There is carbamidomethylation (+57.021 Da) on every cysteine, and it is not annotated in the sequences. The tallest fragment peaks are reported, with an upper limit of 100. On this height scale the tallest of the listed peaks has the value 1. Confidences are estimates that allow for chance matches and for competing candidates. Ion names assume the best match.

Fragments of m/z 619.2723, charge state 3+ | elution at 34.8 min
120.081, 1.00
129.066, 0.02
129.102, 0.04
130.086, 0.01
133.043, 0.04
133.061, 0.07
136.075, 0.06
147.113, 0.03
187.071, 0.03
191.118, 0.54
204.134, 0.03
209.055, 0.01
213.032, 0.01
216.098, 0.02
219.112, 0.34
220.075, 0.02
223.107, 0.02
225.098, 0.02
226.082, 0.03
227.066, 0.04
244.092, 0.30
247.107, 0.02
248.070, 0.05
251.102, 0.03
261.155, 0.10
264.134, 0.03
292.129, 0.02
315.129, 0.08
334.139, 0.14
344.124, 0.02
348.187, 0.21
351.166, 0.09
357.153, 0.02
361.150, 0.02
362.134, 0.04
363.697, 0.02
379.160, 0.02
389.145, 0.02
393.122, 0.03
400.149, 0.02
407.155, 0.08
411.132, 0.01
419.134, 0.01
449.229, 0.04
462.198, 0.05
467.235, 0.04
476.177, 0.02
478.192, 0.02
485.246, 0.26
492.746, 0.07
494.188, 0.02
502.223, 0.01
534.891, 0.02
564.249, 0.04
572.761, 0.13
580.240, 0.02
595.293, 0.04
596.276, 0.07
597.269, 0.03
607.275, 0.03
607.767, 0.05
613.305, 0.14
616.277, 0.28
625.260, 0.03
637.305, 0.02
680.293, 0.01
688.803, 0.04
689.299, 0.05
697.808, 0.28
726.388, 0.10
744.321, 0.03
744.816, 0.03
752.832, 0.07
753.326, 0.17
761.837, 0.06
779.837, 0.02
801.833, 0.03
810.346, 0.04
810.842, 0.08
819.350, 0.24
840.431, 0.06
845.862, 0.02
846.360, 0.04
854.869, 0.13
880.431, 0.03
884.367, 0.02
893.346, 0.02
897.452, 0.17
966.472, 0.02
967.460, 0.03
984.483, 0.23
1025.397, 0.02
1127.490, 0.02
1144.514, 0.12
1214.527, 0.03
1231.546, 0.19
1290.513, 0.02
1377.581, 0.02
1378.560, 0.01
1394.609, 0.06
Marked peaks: 147.113: y1; 204.134: y2; 261.155: y3; 348.187: y4; 485.246: y5; 613.305: y6; 726.388: y7; 363.697: y7^2; 840.431: y8; 897.452: y9; 449.229: y9^2; 984.483: y10; 492.746: y10^2; 1144.514: y11; 572.761: y11^2; 1231.546: y12; 616.277: y12^2; 1394.609: y13; 697.808: y13^2; 761.837: y14^2; 819.350: y15^2; 854.869: y16^2; 219.112: b2; 334.139: b3; 462.198: b4; 625.260: b5; 129.102: y1-H2O; 130.086: y1-NH3; 467.235: y5-H2O; 595.293: y6-H2O; 596.276: y6-NH3; 880.431: y9-NH3; 966.472: y10-H2O; 967.460: y10-NH3; 1127.490: y11-NH3; 564.249: y11-NH3^2; 1214.527: y12-NH3; 607.275: y12-H2O^2; 607.767: y12-NH3^2; 1377.581: y13-NH3; 688.803: y13-H2O^2; 689.299: y13-NH3^2; 752.832: y14-H2O^2; 753.326: y14-NH3^2; 810.346: y15-H2O^2; 810.842: y15-NH3^2; 845.862: y16-H2O^2; 191.118: a2; 597.269: a5; 187.071: internal AD; 216.098: internal DQ-CO; 220.075: internal SC-CO; 223.107: internal YS-CO; 225.098: internal HS; 244.092: internal DQ; 248.070: internal SC; 251.102: internal YS; 264.134: internal QY-CO; 292.129: internal QY; 315.129: internal ADQ; 361.150: internal QYS-H2O; 379.160: internal QYS; 393.122: internal YSC-H2O; 407.155: internal DQY; 411.132: internal YSC; 419.134: internal CSGN; 478.192: internal ADQY; 494.188: internal DQYS; 120.081: imm(F); 133.043: imm(C(cam)); 136.075: imm(Y)
Likeliest peptide: FADQYSCSGNLQHSGGK
Estimated probability: 99%
Modified residues: only the fixed ones | Formula: C77H114N24O28S | Calculated mass: 1854.7955 Da | Mass error: -0.2 ppm | Intensity explained: 90% | Cleavages seen: 16 of 16 | Protein: Secreted protein RBT4 (RBT4, Q5AB48) | Protein positions: 244-260 | Measured neutral mass: 1854.795 Da | Order not fixed by the main ion series: none

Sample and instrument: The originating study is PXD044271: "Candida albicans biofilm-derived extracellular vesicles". The sample was taken from Candida albicans. Sample conditions: strain: SC5314; material: biofilm-derived extracellular vesicles; medium: RPMI 1640 with HEPES; time: 48 h biofilm growth. Proteins were subjected to digestion with trypsin. Which instrument? Q Exactive HF.